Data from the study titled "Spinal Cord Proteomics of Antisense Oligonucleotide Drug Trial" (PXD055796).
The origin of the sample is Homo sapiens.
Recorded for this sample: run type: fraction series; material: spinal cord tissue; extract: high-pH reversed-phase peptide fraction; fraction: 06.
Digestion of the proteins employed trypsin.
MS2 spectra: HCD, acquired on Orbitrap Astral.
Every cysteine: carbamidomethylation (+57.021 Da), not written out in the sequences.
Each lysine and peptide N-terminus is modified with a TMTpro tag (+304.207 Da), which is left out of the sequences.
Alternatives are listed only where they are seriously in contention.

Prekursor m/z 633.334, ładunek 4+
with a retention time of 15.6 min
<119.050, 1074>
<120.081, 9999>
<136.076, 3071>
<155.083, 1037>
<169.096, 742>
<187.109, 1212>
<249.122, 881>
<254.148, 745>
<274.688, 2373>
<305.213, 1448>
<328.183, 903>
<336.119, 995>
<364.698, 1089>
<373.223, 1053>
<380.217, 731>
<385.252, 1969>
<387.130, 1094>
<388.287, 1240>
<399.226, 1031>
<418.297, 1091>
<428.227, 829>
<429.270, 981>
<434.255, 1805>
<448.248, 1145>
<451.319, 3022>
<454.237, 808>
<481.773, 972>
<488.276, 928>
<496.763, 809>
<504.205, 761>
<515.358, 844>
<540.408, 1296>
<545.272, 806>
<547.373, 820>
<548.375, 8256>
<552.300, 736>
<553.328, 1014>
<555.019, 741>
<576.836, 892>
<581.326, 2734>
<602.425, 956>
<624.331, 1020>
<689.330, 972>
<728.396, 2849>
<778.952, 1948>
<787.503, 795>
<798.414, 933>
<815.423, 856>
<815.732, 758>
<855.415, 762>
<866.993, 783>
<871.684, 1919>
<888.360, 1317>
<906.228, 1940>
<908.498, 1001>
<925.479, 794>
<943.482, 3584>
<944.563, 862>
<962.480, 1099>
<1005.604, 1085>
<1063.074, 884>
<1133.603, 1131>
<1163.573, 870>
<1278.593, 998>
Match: EFFSQYGDVMDVFIPK
Reliability: 99%
Bonds covered: 9 of 15
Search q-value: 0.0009
Taxon: Homo sapiens
Order taken from the database: Y6-G7, V9-I14
Fragment ions: 120.081: immonium F, 136.076: immonium Y, 274.688: y2^2, 305.213: cleaved tag, 336.119: YGD internal, 434.255: b1, 451.319: y1, 548.375: y2, 553.328: a2, 581.326: b2, 728.396: b3, 815.423: b4, 925.479: b5-H2O, 943.482: b5, 1005.604: y6-NH3, 1163.573: b7, 1278.593: b8